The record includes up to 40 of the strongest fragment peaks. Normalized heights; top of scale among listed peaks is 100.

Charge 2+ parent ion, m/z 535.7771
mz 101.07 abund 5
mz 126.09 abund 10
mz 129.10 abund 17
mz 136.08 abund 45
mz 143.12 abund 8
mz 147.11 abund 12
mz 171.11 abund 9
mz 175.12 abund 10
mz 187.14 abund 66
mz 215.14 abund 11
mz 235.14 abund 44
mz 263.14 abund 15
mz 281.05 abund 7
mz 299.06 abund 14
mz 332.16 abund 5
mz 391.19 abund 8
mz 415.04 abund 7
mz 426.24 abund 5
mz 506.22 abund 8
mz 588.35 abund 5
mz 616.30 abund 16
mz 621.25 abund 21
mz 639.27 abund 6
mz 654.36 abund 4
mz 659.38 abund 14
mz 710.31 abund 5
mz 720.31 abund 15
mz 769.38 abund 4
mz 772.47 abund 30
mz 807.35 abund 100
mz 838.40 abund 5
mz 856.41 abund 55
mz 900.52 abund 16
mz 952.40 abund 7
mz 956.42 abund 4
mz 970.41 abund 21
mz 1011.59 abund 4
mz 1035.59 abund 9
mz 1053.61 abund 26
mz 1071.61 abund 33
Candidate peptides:
1. TISDLDHAAK (confidence 0.99)
Chemical formula: C45H75N13O17
Calculated monoisotopic mass: 1069.5404 Da
Precursor mass error: -0.7 ppm
Bond coverage: 5 of 9
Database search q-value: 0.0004
Residues the ladder does not order: T1-I2, L5-D6, H7-A9
Annotated peaks: 129.10 y(1)-H2O, 147.11 y(1), 187.14 a(2), 215.14 b(2), 426.24 y(4), 654.36 y(6), 769.38 y(7), 838.40 y(8)-H2O, 856.41 y(8)

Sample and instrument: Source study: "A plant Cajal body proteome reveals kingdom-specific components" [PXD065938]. Sample source (organism): Nicotiana benthamiana. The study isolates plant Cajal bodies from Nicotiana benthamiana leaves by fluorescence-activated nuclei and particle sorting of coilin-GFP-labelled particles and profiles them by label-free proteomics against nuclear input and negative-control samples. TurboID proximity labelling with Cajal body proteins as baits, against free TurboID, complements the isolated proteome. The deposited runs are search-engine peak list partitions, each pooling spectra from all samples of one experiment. Sample conditions: material: leaf nuclear fractions and isolated Cajal bodies; extract: fluorescence-activated sorted nuclei and particles, crosslink reversed; method: label-free, Orbitrap Exploris 480, top20 HCD; pooled peak list. Digested with trypsin. Fragment peaks have been charge-reduced to 1+ wherever their charge could be determined.